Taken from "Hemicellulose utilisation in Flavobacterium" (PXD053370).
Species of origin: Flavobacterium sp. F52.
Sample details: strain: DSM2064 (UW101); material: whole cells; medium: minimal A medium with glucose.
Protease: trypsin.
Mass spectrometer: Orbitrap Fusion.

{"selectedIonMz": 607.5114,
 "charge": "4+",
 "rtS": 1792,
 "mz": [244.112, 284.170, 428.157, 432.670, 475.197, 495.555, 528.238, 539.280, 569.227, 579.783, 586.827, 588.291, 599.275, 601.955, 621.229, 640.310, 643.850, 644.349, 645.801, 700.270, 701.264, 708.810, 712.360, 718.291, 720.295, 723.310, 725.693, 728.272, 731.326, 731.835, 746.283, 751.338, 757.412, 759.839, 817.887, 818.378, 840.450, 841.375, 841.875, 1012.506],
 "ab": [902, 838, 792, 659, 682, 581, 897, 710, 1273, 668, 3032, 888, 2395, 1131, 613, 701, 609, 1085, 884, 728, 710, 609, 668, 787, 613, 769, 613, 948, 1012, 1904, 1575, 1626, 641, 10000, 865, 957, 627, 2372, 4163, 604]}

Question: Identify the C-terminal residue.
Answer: K = lysine.

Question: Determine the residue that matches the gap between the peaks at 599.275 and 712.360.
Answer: That is a gap of 113.085, so it matches leucine or isoleucine (L/I) (residue mass 113.084).

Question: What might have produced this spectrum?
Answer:
1. GWDSNWYGGNDYGDKLAEDHK | secure, 99%

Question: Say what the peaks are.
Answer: y2 = 284.170, y4 = 528.238, y5 = 599.275, y6 = 712.360, y7 = 840.450, y9 = 1012.506, y10^2 = 588.291, y11^2 = 645.801, y13^2 = 731.326, y14^2 = 759.839, y15^2 = 841.375, b2 = 244.112, b6 = 746.283, y10-17^2 = 579.783, y14-17^2 = 751.338, b4-18 = 428.157, b6-18 = 728.272, a6 = 718.291, y15^2 iso1 = 841.875

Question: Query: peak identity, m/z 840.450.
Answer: m/z 840.450 is due to y7, that is, the last 7 residues (KLAEDHK), charge 1+.

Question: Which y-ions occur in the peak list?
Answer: y2, y4, y5, y6, y7, y9, y10, y11, y13, y14 and y15.